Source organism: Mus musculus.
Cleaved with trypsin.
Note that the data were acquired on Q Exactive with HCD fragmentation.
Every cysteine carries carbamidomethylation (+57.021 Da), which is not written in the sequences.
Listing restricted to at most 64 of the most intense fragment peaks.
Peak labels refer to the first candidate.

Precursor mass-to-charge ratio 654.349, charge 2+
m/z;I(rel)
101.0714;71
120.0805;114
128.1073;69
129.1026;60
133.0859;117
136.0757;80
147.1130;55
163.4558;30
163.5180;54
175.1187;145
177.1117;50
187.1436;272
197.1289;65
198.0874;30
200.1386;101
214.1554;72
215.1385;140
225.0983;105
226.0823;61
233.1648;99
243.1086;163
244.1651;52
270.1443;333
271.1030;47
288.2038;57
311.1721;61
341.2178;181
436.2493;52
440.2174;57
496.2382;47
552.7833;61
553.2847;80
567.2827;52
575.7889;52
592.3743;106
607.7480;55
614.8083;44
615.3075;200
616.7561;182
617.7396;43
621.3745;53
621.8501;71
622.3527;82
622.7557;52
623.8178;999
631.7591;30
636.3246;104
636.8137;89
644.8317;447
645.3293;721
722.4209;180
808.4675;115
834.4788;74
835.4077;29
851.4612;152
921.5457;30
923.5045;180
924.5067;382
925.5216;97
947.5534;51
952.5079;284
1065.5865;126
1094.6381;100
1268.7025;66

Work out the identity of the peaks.
175.1187	y1 +R
288.2038	y2 +L
621.3745	y5 +SFV
722.4209	y6 +T
851.4612	y7 +E
952.5079	y8 +T
1065.5865	y9 +I
243.1086	b2 +QN
225.0983	b2-H2O
226.0823	b2-NH3
440.2174	b4-NH3
101.0714	a1
120.0805	F immonium

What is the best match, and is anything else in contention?
  QNITETSFVLR (very high, 99%)

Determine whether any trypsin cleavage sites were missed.
No, none.

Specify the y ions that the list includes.
y1, y2, y5, y6, y7, y8 and y9.